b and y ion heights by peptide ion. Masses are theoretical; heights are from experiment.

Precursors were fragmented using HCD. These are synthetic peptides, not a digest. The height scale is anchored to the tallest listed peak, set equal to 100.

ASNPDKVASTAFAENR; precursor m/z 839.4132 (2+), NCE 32
ion 159.076: 3 "b2"
ion 175.119: 11 "y1"
ion 273.119: 7 "b3"
ion 289.162: 18 "y2"
ion 485.199: 7 "b5"
ion 489.242: 5 "y4"
ion 597.317: 7 "y11++"
ion 613.294: 5 "b6"
ion 636.310: 3 "y5"
ion 695.336: 8 "b14++"
ion 703.357: 24 "y13++"
ion 707.347: 12 "y6"
ion 712.362: 15 "b7"
ion 760.379: 7 "y14++"
ion 783.400: 4 "b8"
ion 803.895: 5 "y15++"
ion 808.395: 15 "y7"
ion 895.427: 38 "y8"
ion 966.464: 100 "y9"
ion 1065.532: 62 "y10"
ion 1193.627: 13 "y11"
ion 1308.654: 8 "y12"
ion 1405.707: 10 "y13"

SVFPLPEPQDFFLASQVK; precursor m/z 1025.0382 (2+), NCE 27
ion 147.113: 2 "y1"
ion 187.108: 18 "b2"
ion 246.181: 3 "y2"
ion 334.176: 21 "b3"
ion 374.240: 2 "y3"
ion 431.229: 34 "b4"
ion 461.272: 9 "y4"
ion 532.309: 8 "y5"
ion 544.313: 12 "b5"
ion 640.338: 45 "y11++"
ion 645.393: 5 "y6"
ion 704.859: 1 "y12++"
ion 753.385: 100 "y13++"
ion 770.408: 5 "b7"
ion 792.461: 4 "y7"
ion 809.927: 8 "y14++"
ion 858.454: 85 "y15++"
ion 931.988: 59 "y16++"
ion 939.530: 7 "y8"
ion 1054.557: 3 "y9"
ion 1182.615: 2 "y10"
ion 1257.615: 1 "b11"
ion 1279.668: 43 "y11"
ion 1408.711: 3 "y12"
ion 1505.763: 83 "y13"
ion 1618.848: 5 "y14"
ion 1715.900: 15 "y15"

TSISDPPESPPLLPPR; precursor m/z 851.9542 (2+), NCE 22
ion 189.087: 1 "b2"
ion 272.172: 1 "y2"
ion 302.171: 2 "b3"
ion 369.224: 35 "y3"
ion 389.203: 3 "b4"
ion 482.309: 2 "y4"
ion 504.230: 18 "b5"
ion 600.343: 100 "y11++"
ion 657.856: 5 "y12++"
ion 701.372: 4 "y13++"
ion 757.914: 4 "y14++"
ion 789.498: 14 "y7"
ion 827.378: 3 "b8"
ion 876.530: 5 "y8"
ion 914.410: 11 "b9"
ion 1102.625: 7 "y10"
ion 1199.678: 32 "y11"
ion 1221.600: 2 "b12"
ion 1314.705: 4 "y12"
ion 1334.684: 16 "b13"
ion 1401.737: 3 "y13"